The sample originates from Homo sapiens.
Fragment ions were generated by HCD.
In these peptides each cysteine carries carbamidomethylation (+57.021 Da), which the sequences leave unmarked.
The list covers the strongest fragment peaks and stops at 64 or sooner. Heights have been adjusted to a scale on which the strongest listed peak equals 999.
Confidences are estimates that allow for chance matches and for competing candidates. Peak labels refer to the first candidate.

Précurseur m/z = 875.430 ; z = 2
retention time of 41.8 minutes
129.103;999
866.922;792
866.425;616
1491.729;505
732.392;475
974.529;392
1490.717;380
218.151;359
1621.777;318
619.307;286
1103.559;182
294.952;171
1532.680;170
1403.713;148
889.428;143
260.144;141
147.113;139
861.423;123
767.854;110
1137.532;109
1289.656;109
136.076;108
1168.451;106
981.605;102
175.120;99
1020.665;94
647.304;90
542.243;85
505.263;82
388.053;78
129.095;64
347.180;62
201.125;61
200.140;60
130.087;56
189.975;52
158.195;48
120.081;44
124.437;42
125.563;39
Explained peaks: {"147.113": "y1 +K", "218.151": "y2 +A", "505.263": "y5 +GTE", "619.307": "y6 +N", "732.392": "y7 +L", "861.423": "y8 +E", "974.529": "y9 +L", "1103.559": "y10 +E", "1289.656": "y11 +W", "1490.717": "y14 +SGG", "1621.777": "y15 +M", "260.144": "b2 +KM", "347.180": "b3 +S", "647.304": "b6 +GGW", "889.428": "b8 +EL", "1532.680": "b14", "129.103": "y1-H2O", "130.087": "y1-NH3", "200.140": "y2-H2O", "201.125": "y2-NH3", "866.425": "precursor-H2O^2+", "866.922": "precursor-NH3^2+", "1491.729": "y14 M+1"}
Top candidate: KMSGGWELELNGTEAK
Probability: 0.99
Modified residues: none; Calculated mass: 1748.8403 Da; Backbone bonds with an ion: 12 of 15; Protein match: Complement component 1 Q subcomponent-binding protein, mitochondrial (C1QBP, Q07021); Stretches of unproven order: G12-E14